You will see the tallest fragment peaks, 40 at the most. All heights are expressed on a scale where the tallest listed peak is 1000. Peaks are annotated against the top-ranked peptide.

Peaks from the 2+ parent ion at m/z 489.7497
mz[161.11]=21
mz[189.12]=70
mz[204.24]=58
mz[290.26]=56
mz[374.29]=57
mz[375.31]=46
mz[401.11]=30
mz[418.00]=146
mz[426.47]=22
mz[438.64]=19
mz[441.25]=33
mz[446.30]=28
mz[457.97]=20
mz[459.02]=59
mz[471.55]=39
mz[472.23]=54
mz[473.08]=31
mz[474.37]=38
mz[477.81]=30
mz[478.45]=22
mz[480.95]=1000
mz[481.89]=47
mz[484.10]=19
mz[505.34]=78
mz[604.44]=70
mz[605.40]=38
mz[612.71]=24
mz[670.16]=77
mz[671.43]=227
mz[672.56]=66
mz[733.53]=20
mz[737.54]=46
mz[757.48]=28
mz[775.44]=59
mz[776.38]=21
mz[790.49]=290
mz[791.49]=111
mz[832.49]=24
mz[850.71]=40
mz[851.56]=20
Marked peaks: 480.95 is precursor-H2O^2, 790.49 is y8, 791.49 is y8+i, 505.34 is y5, 604.44 is y6, 189.12 is b2, 775.44 is b8, 204.24 is y2, 374.29 is y4, 474.37 is b5, 757.48 is b8-H2O, 832.49 is b9, 776.38 is b8+i, 161.11 is a2, 733.53 is y7
First choice: STGEVMGIGK
Confidence: 99%
Next best: nothing close
PTMs: none; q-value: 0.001; Observed mass: 977.485 Da

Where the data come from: Species in the dataset: Bathymodiolus thermophilus and Bathymodiolus azoricus. Recorded for this sample: material: gill tissue. Cleavage enzyme: trypsin. Expect fragment mass errors of up to 0.5 m/z.